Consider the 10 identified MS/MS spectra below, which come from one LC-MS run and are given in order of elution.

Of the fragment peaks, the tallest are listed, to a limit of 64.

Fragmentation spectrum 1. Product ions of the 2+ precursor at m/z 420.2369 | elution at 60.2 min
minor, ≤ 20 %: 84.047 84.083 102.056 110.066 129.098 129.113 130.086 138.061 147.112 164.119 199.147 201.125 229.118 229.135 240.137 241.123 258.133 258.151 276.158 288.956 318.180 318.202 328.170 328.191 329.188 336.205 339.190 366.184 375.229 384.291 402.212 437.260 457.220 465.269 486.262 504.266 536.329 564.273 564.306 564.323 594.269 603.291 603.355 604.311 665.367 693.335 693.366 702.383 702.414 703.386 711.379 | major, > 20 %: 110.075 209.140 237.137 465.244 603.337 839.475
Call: HVVEVEK, probability 99%
Protein: Semaphorin-4D (XELAEV_18010193mg, A0A974DUZ4)
Identified fragments:
ion	m/z
imm(E-H2O)	84.047
imm(K-NH3)	84.083
imm(E)	102.056
a1	110.075
y1-NH3	130.086
y1	147.112
internal VV	199.147
internal VE-CO	201.125
a2	209.140
internal VE	229.118
b2	237.137
y2-H2O	258.151
y2	276.158
b3-H2O	318.202
internal VVE	328.191
b3	336.205
y3	375.229
a4	437.260
b4	465.244
y4-H2O	486.262
y4	504.266
a5	536.329
b5	564.306
y5	603.337
a6	665.367
b6	693.366
y6	702.414
precursor	839.475

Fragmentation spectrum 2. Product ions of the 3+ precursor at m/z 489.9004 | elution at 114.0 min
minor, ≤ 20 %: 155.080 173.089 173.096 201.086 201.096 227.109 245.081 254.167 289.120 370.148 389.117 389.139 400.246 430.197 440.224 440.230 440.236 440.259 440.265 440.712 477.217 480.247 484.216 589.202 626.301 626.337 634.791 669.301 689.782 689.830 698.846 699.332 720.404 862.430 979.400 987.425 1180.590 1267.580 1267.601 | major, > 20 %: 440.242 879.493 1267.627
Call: AESGEDPRPEPQR, probability 99%
Identified fragments:
ion	m/z
a2	173.089
b2	201.086
internal PE	227.109
internal ED	245.081
internal PR	254.167
internal SGED	389.139
y3	400.246
y7^2	440.242
precursor-NH3^3	484.216
b6	589.202
y5	626.337
y12-H2O^2	689.830
y12^2	698.846
y7-NH3	862.430
y7	879.493
y10	1180.590
y11	1267.601

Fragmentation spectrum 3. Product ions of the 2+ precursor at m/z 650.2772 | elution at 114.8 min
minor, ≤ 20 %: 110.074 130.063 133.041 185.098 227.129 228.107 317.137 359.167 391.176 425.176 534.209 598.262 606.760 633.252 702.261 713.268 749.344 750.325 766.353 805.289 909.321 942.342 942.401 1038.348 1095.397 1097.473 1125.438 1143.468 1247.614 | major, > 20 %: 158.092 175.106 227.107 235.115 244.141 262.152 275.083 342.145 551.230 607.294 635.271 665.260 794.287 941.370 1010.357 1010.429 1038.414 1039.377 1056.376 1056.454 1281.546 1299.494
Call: SRDFENC[Carbamidomethyl]ESR, probability 99%
Identified fragments:
ion	m/z
imm(C(cam))	133.041
y1-NH3	158.092
b2-NH3	227.107
b2	244.141
y2	262.152
internal NC[Carbamidomethyl]	275.083
b3-NH3	342.145
b3	359.167
y4-NH3	534.209
y4	551.230
y9-NH3^2	598.262
y9^2	606.760
b5	635.271
y5	665.260
b6	749.344
y6	794.287
b7	909.321
y7	941.370
b8	1038.414
y8-NH3	1039.377
y8	1056.376
b9	1125.438

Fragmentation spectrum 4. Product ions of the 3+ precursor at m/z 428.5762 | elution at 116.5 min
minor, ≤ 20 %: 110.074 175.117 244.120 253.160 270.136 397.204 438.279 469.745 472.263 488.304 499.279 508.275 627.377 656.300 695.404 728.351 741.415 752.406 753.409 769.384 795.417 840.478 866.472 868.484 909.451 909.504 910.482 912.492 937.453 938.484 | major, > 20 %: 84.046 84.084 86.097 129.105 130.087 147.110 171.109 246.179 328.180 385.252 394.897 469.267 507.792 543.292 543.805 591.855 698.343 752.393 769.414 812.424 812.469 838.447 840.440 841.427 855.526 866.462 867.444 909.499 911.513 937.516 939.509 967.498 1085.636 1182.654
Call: TPALRQEGNAVK, probability 99%
Protein: Granulin L homeolog precursor (grn.L, Q802C1)
Identified fragments:
ion	m/z
imm(E-H2O)	84.046
imm(L/I)	86.097
y1-H2O	129.105
y1-NH3	130.087
y1	147.110
a2	171.109
y2	246.179
b3	270.136
internal PALR	438.279
y9-NH3^2	499.279
y9^2	507.792
y10^2	543.292
y11^2	591.855
y7-NH3	728.351
a9	939.509
b9	967.498
y10	1085.636
y11	1182.654

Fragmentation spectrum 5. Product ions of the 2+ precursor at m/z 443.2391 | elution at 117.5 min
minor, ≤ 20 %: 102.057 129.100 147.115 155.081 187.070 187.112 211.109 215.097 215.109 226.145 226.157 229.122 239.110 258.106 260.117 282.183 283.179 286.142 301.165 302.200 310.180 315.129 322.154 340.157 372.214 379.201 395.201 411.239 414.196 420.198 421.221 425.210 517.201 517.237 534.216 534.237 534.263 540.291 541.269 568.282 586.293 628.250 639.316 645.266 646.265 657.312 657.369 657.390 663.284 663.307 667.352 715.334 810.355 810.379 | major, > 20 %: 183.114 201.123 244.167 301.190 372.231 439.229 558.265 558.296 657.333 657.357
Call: EVVDAAGPK, probability 99%
Identified fragments:
ion	m/z
a1	102.057
y1	147.115
internal GP	155.081
internal DA	187.070
internal VD-CO	187.112
a2	201.123
b2-H2O	211.109
internal VD	215.109
y2-H2O	226.157
b2	229.122
y2	244.167
internal DAA	258.106
y3-H2O	283.179
internal VDA	286.142
y3	301.190
b3-H2O	310.180
internal DAAG	315.129
y4	372.231
b4-H2O	425.210
y6-H2O	540.291
y6-NH3	541.269
y6	558.296
y7	657.357

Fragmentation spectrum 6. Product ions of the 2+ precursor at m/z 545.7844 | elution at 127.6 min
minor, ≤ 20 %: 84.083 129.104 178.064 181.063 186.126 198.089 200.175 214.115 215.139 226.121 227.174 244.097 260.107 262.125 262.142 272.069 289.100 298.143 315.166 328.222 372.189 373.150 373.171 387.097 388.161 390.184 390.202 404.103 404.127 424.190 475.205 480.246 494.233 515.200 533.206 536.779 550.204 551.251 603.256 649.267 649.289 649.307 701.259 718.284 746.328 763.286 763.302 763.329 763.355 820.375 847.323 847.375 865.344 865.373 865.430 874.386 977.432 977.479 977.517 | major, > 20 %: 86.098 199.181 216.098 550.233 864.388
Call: LITNVC[Carbamidomethyl]QDK, probability 99%
Identified fragments:
ion	m/z
imm(K-NH3)	84.083
imm(L/I)	86.098
y1-H2O	129.104
internal NV-CO	186.126
internal TN-H2O	198.089
a2	199.181
internal NV	214.115
internal IT	215.139
internal TN	216.098
b2	227.174
internal QD	244.097
internal VC[Carbamidomethyl]	260.107
y2	262.142
internal C[Carbamidomethyl]Q	289.100
internal TNV	315.166
b3	328.222
y3-H2O	372.189
y3-NH3	373.171
internal VC[Carbamidomethyl]Q	388.161
y3	390.202
internal C[Carbamidomethyl]QD	404.127
y7-NH3^2	424.190
y8-H2O^2	480.246
y4-NH3	533.206
precursor-H2O^2	536.779
y4	550.233
y5	649.289
y6-NH3	746.328
y6	763.329
y7-NH3	847.375
y7	864.388
y8	977.479

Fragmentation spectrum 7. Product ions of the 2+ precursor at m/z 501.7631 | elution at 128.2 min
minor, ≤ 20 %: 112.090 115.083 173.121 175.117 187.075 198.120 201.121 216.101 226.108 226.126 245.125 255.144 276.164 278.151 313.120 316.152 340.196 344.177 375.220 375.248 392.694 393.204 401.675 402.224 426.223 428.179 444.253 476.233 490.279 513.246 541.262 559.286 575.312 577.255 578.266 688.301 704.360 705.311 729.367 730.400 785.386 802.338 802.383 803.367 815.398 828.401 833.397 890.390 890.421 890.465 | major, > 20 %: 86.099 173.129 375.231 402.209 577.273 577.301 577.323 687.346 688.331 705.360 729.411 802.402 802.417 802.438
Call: SLPQSDLSR, probability 90%
Identified fragments:
ion	m/z
imm(L/I)	86.099
a2	173.129
y1	175.117
b2	201.121
y2-NH3	245.125
internal SDL	316.152
y6-H2O^2	344.177
y3	375.231
y7-H2O^2	392.694
y7-NH3^2	393.204
b4	426.223
internal PQSD	428.179
y4	490.279
b5	513.246
internal PQSDL	541.262
y5-H2O	559.286
y5	577.301
y6-H2O	687.346
y6-NH3	688.331
y6	705.360
y7-NH3	785.386
y7	802.402
b8	828.401

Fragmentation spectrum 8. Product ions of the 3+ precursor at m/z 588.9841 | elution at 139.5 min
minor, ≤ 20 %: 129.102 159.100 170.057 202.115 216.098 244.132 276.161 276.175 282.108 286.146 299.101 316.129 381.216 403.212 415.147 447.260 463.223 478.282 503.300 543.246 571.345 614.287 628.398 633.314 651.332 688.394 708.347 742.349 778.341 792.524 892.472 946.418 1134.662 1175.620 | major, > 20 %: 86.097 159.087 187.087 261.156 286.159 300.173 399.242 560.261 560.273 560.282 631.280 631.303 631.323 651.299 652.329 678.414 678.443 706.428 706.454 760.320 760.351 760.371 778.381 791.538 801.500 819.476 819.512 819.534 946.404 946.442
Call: ELRPPIIWEAPSDNK, probability 99%
Protein: Semaphorin-4C (sema4c.S, A0A1L8GRZ6)
Identified fragments:
ion	m/z
imm(L/I)	86.097
y1-H2O	129.102
y2-NH3	244.132
y2	261.156
b3-H2O	381.216
b3	399.242
y4	463.223
b4-H2O	478.282
b8^2	503.300
y5-NH3	543.246
y5	560.273
y6-NH3	614.287
y6	631.303
b6-H2O	688.394
b6	706.428
y7-H2O	742.349
y7	760.351
b7-H2O	801.500
b7	819.512
y8	946.418
b9	1134.662

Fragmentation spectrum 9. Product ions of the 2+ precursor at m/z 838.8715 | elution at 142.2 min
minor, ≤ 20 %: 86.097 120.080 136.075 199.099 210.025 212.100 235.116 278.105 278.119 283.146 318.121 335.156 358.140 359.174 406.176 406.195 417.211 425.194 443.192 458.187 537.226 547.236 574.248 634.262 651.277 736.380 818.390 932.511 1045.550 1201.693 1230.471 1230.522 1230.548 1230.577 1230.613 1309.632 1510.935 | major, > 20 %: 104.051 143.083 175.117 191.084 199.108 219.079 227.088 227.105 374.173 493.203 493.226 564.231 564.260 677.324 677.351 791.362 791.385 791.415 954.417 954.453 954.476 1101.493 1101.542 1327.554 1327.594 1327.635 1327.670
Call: SMMPEFYNLASAC[Carbamidomethyl]R, probability 99%
Identified fragments:
ion	m/z
imm(L/I)	86.097
imm(M)	104.051
imm(F)	120.080
imm(Y)	136.075
y1	175.117
a2	191.084
internal PE-CO	199.108
b2	219.079
internal PE	227.105
internal YN	278.119
y2-NH3	318.121
y2	335.156
internal MPE	358.140
internal PEF	374.173
y3	406.195
y4	493.226
y5-NH3	547.236
y5	564.260
internal PEFYN	651.277
y6	677.351
y7	791.385
y8	954.453
y9	1101.493
y10	1230.548
y11-H2O	1309.632
y11	1327.594

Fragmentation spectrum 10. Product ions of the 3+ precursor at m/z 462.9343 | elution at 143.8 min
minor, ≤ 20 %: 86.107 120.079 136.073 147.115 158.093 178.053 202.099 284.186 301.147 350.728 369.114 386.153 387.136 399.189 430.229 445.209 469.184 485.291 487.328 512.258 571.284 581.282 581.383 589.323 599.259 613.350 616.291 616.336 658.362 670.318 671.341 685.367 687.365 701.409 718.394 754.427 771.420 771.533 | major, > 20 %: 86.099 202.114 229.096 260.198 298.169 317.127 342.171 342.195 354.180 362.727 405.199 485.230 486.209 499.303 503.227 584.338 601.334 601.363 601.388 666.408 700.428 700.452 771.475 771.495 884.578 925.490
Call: NAMSVLAVNNLLK, probability 99%
Identified fragments:
ion	m/z
imm(L/I)	86.099
y1	147.115
a2	158.093
internal NN	229.096
y2	260.198
b3	317.127
y6-NH3^2	342.195
y6^2	350.728
b4-H2O	386.153
b4-NH3	387.136
b5-H2O	485.230
b5-NH3	486.209
y4	487.328
b5	503.227
y5-NH3	584.338
y5	601.363
b6	616.291
b7-NH3	670.318
b7	687.365
y6	700.428
y7-NH3	754.427
y7	771.475
y8	884.578

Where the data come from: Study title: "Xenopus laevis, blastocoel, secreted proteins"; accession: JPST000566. The sample was prepared from Xenopus laevis. Cleavage enzyme: trypsin.